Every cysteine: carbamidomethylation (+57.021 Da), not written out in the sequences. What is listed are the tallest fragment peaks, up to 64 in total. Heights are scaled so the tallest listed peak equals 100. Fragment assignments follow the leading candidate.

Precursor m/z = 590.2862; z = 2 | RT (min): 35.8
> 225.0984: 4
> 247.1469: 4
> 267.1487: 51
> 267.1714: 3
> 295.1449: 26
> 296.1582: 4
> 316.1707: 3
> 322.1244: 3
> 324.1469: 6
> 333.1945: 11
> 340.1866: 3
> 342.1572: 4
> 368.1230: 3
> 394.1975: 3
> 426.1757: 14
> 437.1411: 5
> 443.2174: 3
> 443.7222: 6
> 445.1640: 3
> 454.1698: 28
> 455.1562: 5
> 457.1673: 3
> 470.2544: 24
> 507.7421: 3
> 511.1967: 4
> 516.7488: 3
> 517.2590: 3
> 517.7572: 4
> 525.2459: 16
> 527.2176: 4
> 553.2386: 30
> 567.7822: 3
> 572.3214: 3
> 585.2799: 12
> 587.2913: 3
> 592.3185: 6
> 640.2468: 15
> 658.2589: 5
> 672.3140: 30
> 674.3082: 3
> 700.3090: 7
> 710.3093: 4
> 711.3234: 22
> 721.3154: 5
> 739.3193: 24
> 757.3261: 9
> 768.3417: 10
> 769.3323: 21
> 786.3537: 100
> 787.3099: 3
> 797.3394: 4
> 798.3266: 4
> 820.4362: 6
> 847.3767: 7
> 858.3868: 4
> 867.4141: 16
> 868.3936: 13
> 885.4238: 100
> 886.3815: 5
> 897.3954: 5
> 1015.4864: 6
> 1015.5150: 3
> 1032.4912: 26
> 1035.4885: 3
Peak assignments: 247.1469 [internal FV] | 267.1487 [a2] | 295.1449 [b2] | 316.1707 [y2-NH3] | 324.1469 [internal HW] | 333.1945 [y2] | 443.2174 [y7++] | 454.1698 [internal NSDH] | 470.2544 [y3] | 507.7421 [y8-H2O++] | 516.7488 [y8++] | 585.2799 [y4] | 672.3140 [y5] | 710.3093 [b6] | 768.3417 [y6-H2O] | 769.3323 [y6-NH3] | 786.3537 [y6] | 847.3767 [b7] | 867.4141 [y7-H2O] | 868.3936 [y7-NH3] | 885.4238 [y7] | 1032.4912 [y8]
Candidate: FFVNSDHWK (secure)
Modified residues: none
Molecular formula: C57H74N14O14
Calculated mass: 1178.5509 Da
Error: +5.9 ppm
Intensity explained: 65%
Cleavages seen: 7 of 8
Neutral mass: 1178.558 Da
Order not fixed by the main ion series: W8-K9

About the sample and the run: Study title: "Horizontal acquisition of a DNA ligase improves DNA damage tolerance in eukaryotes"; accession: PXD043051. Taxonomy: Adineta vaga. Recorded for this sample: material: whole animal soluble protein extract. Digestion enzyme: trypsin. Instrument: timsTOF Pro.